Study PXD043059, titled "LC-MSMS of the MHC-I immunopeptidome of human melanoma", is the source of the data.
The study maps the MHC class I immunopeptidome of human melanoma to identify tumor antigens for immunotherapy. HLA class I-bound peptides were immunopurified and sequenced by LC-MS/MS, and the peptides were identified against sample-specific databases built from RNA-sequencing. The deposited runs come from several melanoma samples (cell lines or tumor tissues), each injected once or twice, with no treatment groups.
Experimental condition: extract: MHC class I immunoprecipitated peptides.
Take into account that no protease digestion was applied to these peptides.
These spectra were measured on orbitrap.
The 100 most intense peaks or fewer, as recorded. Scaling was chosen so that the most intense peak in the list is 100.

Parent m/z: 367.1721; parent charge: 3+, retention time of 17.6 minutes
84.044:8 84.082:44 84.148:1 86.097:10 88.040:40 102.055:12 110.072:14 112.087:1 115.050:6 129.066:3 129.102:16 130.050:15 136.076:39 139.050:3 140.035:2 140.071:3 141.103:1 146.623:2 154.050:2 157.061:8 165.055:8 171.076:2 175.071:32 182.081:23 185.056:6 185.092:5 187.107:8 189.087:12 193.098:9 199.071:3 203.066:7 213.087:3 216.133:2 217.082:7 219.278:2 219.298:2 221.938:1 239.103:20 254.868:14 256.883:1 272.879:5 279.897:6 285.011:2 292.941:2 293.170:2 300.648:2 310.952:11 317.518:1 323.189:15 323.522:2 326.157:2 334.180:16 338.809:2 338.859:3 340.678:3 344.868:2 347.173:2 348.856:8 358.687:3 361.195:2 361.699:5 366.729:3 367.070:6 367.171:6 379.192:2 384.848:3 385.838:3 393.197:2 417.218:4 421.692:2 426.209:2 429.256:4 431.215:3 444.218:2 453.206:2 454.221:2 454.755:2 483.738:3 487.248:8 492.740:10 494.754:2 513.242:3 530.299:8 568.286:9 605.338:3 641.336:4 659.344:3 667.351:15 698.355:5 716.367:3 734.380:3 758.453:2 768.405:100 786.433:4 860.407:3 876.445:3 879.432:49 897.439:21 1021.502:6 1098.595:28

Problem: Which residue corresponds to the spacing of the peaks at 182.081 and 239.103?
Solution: The two peaks differ by 57.022; this matches glycine (G), residue mass 57.021.

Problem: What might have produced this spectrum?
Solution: DSETGRSKGY
Posterior probability: 99%
Next best: -

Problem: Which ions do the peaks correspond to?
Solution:
768.405  y(7)
879.432  y(8)-H2O
84.082  immonium K-NH3
88.040  a(1)
136.076  immonium Y
175.071  a(2)
182.081  y(1)
897.439  y(8)
239.103  y(2)
334.180  y(6)²⁺
667.351  y(6)
102.055  immonium E
189.087  SE-CO internal
492.740  y(9)²⁺
84.044  immonium E-H2O
203.066  b(2)
217.082  SE internal
367.171  prec³⁺
185.056  b(2)-H2O
429.256  GRSK internal
199.071  SE-H2O internal
483.738  y(9)-H2O²⁺
444.218  ETGR internal
216.133  SK internal
112.087  immonium R-NH3

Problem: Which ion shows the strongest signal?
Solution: The signal at m/z 768.405 is annotated y(7): the last 7 residues (TGRSKGY), charge 1+.